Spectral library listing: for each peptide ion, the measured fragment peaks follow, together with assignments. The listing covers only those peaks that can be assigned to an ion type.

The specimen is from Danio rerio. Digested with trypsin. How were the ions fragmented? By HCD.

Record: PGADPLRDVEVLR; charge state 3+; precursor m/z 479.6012
155.082   11 "b2"
158.093   2 "y1-NH3"
175.119   13 "y1"
226.119   7 "b3"
271.177   2 "y2-NH3"
341.146   12 "b4"
387.273   5 "y3"
411.709   2 "b8²⁺"
482.274   3 "internal DPLR"
516.315   2 "y4"
540.316   5 "y9-NH3²⁺"
548.829   100 "y9²⁺"
606.343   4 "y10²⁺"
615.385   5 "y5"
641.861   6 "y11²⁺"
661.861   2 "y12-NH3²⁺"
670.372   71 "y12²⁺"
710.386   5 "internal PLRDVE"
730.410   5 "y6"
869.486   2 "y7-NH3"
982.566   2 "y8-NH3"
1079.626   3 "y9-NH3"
Probability correct: 0.99

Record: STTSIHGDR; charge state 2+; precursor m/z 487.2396
110.072   46 "Imm-H"
112.087   4 "Imm-R-NH3"
158.093   3 "y1-NH3"
161.093   43 "a2"
171.077   29 "b2-H2O"
175.109   6 "internal TT-CO"
175.119   44 "y1"
185.093   4 "internal TT-H2O"
189.088   40 "b2"
195.088   4 "internal HG"
203.104   3 "internal TT"
242.618   36 "y4²⁺"
251.151   3 "internal IH"
272.124   23 "b3-H2O"
299.160   15 "y5²⁺"
333.671   4 "y6-H2O²⁺"
338.183   3 "internal SIH"
347.168   49 "y3"
359.157   22 "b4-H2O"
377.169   4 "b4"
384.194   16 "y7-H2O²⁺"
393.199   33 "y7²⁺"
443.723   9 "y8²⁺"
467.200   9 "y4-NH3"
472.242   3 "b5-H2O"
478.236   5 "p-H2O²⁺"
484.227   100 "y4"
597.312   41 "y5"
667.320   4 "y6-NH3"
767.379   7 "y7-H2O"
768.366   5 "y7-NH3"
785.392   91 "y7"
886.442   4 "y8"
Probability correct: 0.99

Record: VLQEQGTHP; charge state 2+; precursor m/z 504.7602
110.072   38 "Imm-H"
116.071   17 "y1"
185.165   100 "a2"
213.161   26 "b2"
230.114   5 "internal QE-CO"
235.120   9 "y2-H2O"
239.115   5 "internal TH"
240.099   4 "internal QE-H2O"
242.151   12 "internal LQ"
253.131   16 "y2"
258.109   8 "internal QE"
296.136   6 "internal GTH"
341.218   6 "b3"
389.678   17 "y7-H2O²⁺"
411.200   19 "y4"
455.226   4 "y8²⁺"
521.248   6 "y5-H2O"
522.232   15 "y5-NH3"
539.257   8 "y5"
650.290   11 "y6-H2O"
668.302   32 "y6"
778.349   11 "y7-H2O"
779.335   41 "y7-NH3"
796.361   26 "y7"
909.447   10 "y8"
Probability correct: 0.99

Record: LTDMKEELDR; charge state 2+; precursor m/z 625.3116
158.093   3 "y1-NH3"
175.119   54 "y1"
187.145   33 "a2"
189.087   3 "internal TD-CO"
197.129   12 "b2-H2O"
199.072   2 "internal TD-H2O"
215.140   16 "b2"
217.082   11 "internal TD"
260.143   10 "internal MK"
273.120   4 "y2-NH3"
290.146   6 "y2"
312.156   27 "b3-H2O"
330.167   39 "b3"
348.123   3 "internal TDM"
386.204   2 "y3-NH3"
386.696   4 "y6-NH3²⁺"
389.186   2 "internal MKE"
395.209   22 "y6²⁺"
403.231   16 "y3"
451.724   2 "y7-H2O²⁺"
460.730   36 "y7²⁺"
504.213   2 "internal DMKE"
509.238   2 "y8-H2O²⁺"
509.732   2 "y8-NH3²⁺"
514.264   3 "y4-H2O"
518.243   26 "y8²⁺"
532.274   33 "y4"
559.762   10 "y9-H2O²⁺"
568.768   54 "y9²⁺"
616.304   11 "p-H2O²⁺"
643.306   12 "y5-H2O"
661.317   100 "y5"
700.335   2 "b6-H2O"
718.345   4 "b6"
771.403   2 "y6-H2O"
772.386   4 "y6-NH3"
789.412   80 "y6"
847.388   3 "b7"
903.428   3 "y7-NH3"
920.453   52 "y7"
1017.469   4 "y8-H2O"
1018.456   6 "y8-NH3"
1035.480   81 "y8"
1075.499   2 "b9"
1118.517   3 "y9-H2O"
1136.528   27 "y9"
Probability correct: 0.99

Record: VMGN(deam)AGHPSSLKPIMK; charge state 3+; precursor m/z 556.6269
203.122   100 "a2"
231.117   12 "b2"
266.125   9 "internal AGH"
278.154   27 "y2"
342.183   5 "internal PIM"
385.210   8 "internal PSSL"
488.291   47 "y4"
513.305   13 "internal PSSLK"
616.387   6 "y5"
633.356   11 "y12²⁺"
719.382   45 "y14²⁺"
784.902   22 "y15²⁺"
785.404   23 "y15²⁺ 13C"
903.538   6 "y8"
1000.588   71 "y9"
Probability correct: 0.95

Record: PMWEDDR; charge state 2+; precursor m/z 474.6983
102.055   9 "Imm-E"
104.053   10 "Imm-M"
112.087   4 "Imm-R-NH3"
158.093   4 "y1-NH3"
159.092   14 "Imm-W"
175.120   47 "y1"
201.106   63 "a2"
229.101   19 "b2"
273.120   4 "y2-NH3"
290.148   45 "y2"
316.131   3 "internal WE"
318.128   3 "internal MW"
352.140   4 "y5-NH3²⁺"
388.147   2 "y3-NH3"
405.174   11 "y3"
517.192   2 "y4-NH3"
534.217   21 "y4"
703.264   5 "y5-NH3"
720.297   100 "y5"
851.338   70 "y6"
Probability correct: 0.99